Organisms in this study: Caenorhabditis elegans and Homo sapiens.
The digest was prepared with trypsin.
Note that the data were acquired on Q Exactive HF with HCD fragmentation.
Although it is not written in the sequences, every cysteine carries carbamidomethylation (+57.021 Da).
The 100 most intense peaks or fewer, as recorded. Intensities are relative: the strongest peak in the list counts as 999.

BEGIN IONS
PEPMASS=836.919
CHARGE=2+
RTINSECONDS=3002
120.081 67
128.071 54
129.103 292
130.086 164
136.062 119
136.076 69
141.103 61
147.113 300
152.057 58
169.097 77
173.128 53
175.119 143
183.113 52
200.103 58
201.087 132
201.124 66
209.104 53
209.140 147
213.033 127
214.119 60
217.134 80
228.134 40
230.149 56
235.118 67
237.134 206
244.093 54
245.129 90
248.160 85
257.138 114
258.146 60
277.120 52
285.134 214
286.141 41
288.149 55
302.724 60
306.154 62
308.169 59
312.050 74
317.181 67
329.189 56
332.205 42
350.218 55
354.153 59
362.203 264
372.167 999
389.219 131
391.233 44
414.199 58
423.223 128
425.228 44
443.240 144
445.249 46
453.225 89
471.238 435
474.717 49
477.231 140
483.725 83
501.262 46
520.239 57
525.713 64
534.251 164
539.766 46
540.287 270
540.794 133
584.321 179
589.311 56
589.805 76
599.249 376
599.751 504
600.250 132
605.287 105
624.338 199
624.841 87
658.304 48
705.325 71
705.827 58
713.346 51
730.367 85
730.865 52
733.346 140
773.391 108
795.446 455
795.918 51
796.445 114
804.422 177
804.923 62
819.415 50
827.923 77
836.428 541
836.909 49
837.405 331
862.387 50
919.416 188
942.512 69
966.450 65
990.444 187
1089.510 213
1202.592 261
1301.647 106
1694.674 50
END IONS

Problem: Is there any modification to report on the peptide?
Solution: Yes. What should be reported: deamidation on N14.

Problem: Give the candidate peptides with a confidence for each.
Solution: YAHVIVAGEGAAGN[Deamidated]NTK, fairly high / YAHVIVAGEGAAGNN[Deamidated]TK, very low
The doubt is over which residue is modified.

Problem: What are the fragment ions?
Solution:
ion	m/z
y1+	147.11
y2+	248.16
y3+	362.20
y4+	477.23
y5+	534.25
y6+	605.29
y8+	733.35
y9+	862.39
y10+	919.42
y11+	990.44
y12+	1089.51
y13+	1202.59
y14+	1301.65
b3+	372.17
b4+	471.24
b5+	584.32
b15++	713.35
y1-H2O+	129.10
y1-NH3+	130.09
y2-H2O+	230.15
y7-H2O+	658.30
b3-H2O+	354.15
b4-H2O+	453.23
b13-H2O++	589.81
a4+	443.24
p-H2O++	827.92
int. GAA	200.10
int. VAG	228.13
int. GEG	244.09
int. AHV	308.17
int. HVI	350.22
Imm-Y	136.08

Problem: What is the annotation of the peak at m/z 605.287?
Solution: The ion at m/z 605.287 is y6+, corresponding to the last 6 residues (AGNNTK), charge 1+.